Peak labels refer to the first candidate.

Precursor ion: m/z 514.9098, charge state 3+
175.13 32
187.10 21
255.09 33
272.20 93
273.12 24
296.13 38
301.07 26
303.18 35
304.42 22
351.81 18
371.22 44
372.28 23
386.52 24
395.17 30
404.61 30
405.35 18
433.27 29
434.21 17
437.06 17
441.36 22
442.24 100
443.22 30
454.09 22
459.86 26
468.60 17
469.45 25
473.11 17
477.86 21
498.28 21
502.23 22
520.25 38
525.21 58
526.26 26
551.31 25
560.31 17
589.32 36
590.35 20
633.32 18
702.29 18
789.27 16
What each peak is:
ion	m/z
y1	175.13
y2	272.20
y3	371.22
y4	442.24
y5	589.32
b4	525.21
b6++	477.86
b7++	551.31
y2-NH3	255.09
y4 isotope	443.22
b4 isotope	526.26
Assignment: (+42.01)-KQPEY(+79.97)WFAVPR
Probability: 0.99
PTMs: acetylation on the N-terminus and phosphorylation on Y5
Chemical formula: C71H100N17O20P
Backbone bonds with an ion: 6 of 10
Taxon: Mus musculus
Observed mass: 1541.708 Da
Order not fixed by the main ion series: K1-E4, Y5-W6

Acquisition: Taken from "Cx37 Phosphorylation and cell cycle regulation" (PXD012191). The sample under study is from Mus musculus. Sample conditions: strain: iRin37-WT (rat insulinoma cell line); material: cells, immunoprecipitated Cx37 gel band; genotype: doxycycline-inducible wild type Cx37; time: 24 h doxycycline induction; extract: Cx37 immunoprecipitation, in-gel trypsin digest. Run on Orbitrap Fusion Lumos. Fragment tolerance: 0.5 m/z.